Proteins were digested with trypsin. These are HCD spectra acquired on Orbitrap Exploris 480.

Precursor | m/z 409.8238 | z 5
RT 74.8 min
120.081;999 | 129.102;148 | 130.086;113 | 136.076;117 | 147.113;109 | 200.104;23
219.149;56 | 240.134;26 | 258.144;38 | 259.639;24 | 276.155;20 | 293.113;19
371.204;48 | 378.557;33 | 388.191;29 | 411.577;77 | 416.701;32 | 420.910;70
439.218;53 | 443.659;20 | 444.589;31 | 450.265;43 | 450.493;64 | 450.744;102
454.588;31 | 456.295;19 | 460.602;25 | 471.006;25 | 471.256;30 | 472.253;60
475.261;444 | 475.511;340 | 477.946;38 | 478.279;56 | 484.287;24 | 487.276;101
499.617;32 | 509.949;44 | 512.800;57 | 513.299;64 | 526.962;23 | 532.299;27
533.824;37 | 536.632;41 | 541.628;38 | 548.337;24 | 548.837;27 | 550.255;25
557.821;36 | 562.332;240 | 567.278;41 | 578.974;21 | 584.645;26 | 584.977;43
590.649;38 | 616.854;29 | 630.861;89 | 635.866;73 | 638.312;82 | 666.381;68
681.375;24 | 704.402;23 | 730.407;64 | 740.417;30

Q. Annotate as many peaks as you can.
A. 147.113 y1+ +K | 276.155 y2+ +E | 439.218 y3+ +Y | 567.278 y4+ +Q | 638.312 y5+ +A | 388.191 y6++ +H | 416.701 y7++ +G | 472.253 y12+++ | 509.949 y13+++ +L | 259.639 b4++ | 557.821 b9++ | 635.866 b11++ +VG | 704.402 b12++ +H | 590.649 b15+++ +AQY | 129.102 y1-H2O+ | 130.086 y1-NH3+ | 258.144 y2-H2O+ | 550.255 y4-NH3+ | 219.149 a2+ | 200.104 internal AQ | 293.113 internal YE | 371.204 internal VRD | 484.287 internal VRDL | 120.081 immonium F | 136.076 immonium Y

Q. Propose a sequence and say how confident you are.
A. FVRDLVREVVGHAQYEK (prob. 99%)